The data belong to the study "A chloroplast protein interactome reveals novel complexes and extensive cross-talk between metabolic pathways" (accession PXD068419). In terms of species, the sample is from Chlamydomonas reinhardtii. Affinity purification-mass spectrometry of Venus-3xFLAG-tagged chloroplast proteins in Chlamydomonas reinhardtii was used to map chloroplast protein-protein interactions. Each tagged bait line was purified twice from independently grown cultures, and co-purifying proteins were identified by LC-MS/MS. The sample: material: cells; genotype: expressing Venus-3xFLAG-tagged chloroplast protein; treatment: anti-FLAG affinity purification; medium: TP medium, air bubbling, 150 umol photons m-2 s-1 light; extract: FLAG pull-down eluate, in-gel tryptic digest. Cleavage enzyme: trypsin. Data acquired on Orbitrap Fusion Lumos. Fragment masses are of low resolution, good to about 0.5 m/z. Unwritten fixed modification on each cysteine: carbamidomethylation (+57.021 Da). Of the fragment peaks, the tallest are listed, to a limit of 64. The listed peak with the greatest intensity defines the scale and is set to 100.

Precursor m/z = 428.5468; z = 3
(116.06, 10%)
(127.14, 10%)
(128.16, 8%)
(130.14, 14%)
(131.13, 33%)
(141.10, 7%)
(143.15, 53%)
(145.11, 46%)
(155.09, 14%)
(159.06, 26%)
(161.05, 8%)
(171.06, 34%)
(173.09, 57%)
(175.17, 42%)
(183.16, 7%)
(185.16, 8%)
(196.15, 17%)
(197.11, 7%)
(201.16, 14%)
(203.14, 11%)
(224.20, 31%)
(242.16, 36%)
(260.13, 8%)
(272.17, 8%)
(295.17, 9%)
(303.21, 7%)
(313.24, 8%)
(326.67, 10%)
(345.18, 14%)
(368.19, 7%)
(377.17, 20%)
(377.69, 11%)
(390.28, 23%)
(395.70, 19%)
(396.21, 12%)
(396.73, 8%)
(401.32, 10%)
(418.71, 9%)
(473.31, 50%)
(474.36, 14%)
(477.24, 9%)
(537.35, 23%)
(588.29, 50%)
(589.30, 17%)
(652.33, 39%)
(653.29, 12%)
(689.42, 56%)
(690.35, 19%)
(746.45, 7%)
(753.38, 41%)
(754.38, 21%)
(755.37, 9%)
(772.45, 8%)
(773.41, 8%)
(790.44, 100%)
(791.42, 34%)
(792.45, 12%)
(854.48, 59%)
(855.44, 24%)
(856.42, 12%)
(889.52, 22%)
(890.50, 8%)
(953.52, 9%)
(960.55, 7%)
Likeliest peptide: ASTAVTTDM[Oxidation]SKR (confidence 0.99)
Calculated mass: 1282.6187 Da | Intensity explained: 35% | Cleavages seen: 10 of 11 | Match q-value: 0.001 | Neutral mass: 1282.619 Da | Order taken from the database: A1-S2
Ions assigned: 854.48 -> y7, 175.17 -> y1, 753.38 -> y6, 652.33 -> y5, 242.16 -> b3-H2O, 131.13 -> a2, 159.06 -> b2, 855.44 -> y7 isotope, 537.35 -> y4, 390.28 -> y3, 754.38 -> y6 isotope, 377.17 -> y6^2+, 653.29 -> y5 isotope, 326.67 -> y5^2+, 418.71 -> y7-H2O^2+, 477.24 -> y8^2+, 953.52 -> y8, 260.13 -> b3, 313.24 -> b4-H2O, 303.21 -> y2, 368.19 -> y6-H2O^2+, 141.10 -> b2-H2O